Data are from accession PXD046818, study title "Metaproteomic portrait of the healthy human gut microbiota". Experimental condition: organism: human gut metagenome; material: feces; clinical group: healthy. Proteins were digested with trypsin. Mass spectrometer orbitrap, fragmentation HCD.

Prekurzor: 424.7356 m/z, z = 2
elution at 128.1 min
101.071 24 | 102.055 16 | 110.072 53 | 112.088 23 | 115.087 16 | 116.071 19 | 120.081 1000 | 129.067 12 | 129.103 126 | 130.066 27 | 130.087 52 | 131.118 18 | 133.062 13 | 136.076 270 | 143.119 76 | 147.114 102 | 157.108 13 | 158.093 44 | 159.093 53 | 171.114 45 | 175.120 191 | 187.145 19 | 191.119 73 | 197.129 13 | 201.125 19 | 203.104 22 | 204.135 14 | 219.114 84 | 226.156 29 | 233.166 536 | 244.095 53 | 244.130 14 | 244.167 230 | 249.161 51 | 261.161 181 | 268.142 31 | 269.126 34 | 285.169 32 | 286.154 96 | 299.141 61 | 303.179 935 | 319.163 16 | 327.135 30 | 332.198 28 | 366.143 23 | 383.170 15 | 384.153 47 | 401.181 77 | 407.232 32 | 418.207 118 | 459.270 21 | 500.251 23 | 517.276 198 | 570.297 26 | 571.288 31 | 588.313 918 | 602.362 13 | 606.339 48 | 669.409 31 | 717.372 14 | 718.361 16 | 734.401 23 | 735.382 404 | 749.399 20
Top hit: LFAVDQR (99%)
Modified residues: none
Elemental formula: C38H61N11O11
Calculated mass: 847.4552 Da
Precursor error: +1.7 ppm
Intensity explained: 76%
Bonds covered: 6 of 6
Stretches of unproven order: none
Peak identities:
y1	175.12
y2	303.18
y3	418.21
y4	517.28
y5	588.31
y6	735.38
b2	261.16
b3	332.20
y1-18	157.11
y1-17	158.09
y2-18	285.17
y2-17	286.15
y3-17	401.18
y4-17	500.25
y5-18	570.30
y5-17	571.29
y6-18	717.37
y6-17	718.36
a2	233.17
int. AV-28	143.12
int. AV	171.11
int. FA-28	191.12
int. FA	219.11
int. DQ	244.10
imm Q	101.07
imm R-17	112.09
imm F	120.08